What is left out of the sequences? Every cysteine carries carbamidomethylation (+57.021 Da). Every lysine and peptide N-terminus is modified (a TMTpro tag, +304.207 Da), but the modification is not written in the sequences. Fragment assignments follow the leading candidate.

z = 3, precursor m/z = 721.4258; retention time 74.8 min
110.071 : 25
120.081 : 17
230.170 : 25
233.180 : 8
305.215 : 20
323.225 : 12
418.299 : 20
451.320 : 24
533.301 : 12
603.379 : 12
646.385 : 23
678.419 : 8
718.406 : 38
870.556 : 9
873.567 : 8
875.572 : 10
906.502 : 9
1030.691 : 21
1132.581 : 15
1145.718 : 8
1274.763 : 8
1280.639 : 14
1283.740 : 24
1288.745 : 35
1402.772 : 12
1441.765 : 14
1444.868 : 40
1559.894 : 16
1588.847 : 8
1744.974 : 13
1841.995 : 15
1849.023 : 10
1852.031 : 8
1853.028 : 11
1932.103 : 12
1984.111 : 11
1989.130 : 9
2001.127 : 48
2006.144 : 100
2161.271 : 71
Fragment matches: 451.320 (y1), 1030.691 (y3), 1145.718 (y4), 1274.763 (y5), 1444.868 (y7), 1559.894 (y8), 1744.974 (y10), 418.299 (b1), 603.379 (b3), 718.406 (b4), 1132.581 (b8), 120.081 (imm. F), 305.215 (whole tag)
Match: LGQN[Deamidated]GIEDFKK [confident, 99%]
Modified residues: deamidation on N4
Elemental formula: C79[13C]21H163N17[15N]6O28
Monoisotopic mass: 2161.2565 Da
Precursor neutral mass: 2161.256 Da
Order not shown by the fragments: G2-Q3, G5-I6, F9-K10

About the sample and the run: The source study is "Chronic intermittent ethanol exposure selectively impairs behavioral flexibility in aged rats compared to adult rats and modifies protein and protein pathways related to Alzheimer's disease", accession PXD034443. Sample organism: Rattus norvegicus. Digestion protease: trypsin. These spectra were measured on Q Exactive HF.